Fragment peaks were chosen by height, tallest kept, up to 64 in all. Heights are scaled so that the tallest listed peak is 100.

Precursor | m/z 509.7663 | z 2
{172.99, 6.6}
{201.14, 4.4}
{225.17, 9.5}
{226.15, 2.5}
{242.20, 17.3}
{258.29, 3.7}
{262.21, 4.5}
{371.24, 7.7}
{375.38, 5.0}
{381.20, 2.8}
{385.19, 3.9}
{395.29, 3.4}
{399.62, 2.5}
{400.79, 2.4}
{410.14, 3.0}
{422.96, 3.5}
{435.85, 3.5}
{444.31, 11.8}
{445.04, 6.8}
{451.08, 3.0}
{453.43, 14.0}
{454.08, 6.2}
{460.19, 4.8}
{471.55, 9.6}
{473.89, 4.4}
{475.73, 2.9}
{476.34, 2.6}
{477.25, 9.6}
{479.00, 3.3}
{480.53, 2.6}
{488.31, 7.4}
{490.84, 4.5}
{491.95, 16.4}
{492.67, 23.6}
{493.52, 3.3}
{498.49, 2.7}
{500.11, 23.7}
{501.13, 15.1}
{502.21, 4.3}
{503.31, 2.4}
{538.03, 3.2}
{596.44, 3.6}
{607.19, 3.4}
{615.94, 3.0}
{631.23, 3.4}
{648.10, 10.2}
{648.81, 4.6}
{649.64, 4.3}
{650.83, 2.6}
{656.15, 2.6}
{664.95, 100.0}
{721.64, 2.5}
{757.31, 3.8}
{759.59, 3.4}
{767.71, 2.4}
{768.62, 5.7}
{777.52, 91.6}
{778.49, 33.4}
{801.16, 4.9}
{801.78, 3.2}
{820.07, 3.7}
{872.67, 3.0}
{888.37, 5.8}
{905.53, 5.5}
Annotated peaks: 262.21 y2 +DK | 375.38 y3 +I | 488.31 y4 +I | 777.52 y6 +EC[Carbamidomethyl] | 905.53 y7 +Q | 453.43 y7^2 | 242.20 b2 +IQ | 371.24 b3 +E | 444.31 y7-H2O^2 | 225.17 b2-NH3 | 778.49 y6 13C
Possible peptides:
  IQEC[Carbamidomethyl]IIDK (prob. 99%)
Theoretical neutral mass: 1017.5165 Da; Error: +1.5 ppm; Explained intensity: 36%; Protein: Glucose-1-phosphate adenylyltransferase large subunit 1, chloroplastic (ADG2, P55229); Location: 468-475; Measured neutral mass: 1017.518 Da; Stretches of unproven order: D7-K8

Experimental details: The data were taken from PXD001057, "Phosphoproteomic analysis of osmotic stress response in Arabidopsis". Taxonomy: Arabidopsis thaliana. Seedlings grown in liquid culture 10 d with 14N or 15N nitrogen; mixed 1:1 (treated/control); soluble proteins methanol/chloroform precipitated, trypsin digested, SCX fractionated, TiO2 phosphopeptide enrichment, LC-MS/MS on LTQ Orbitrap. Tandem mass spectra were obtained on LTQ Orbitrap. Fragments were measured at unit resolution, so match them within 0.5 m/z.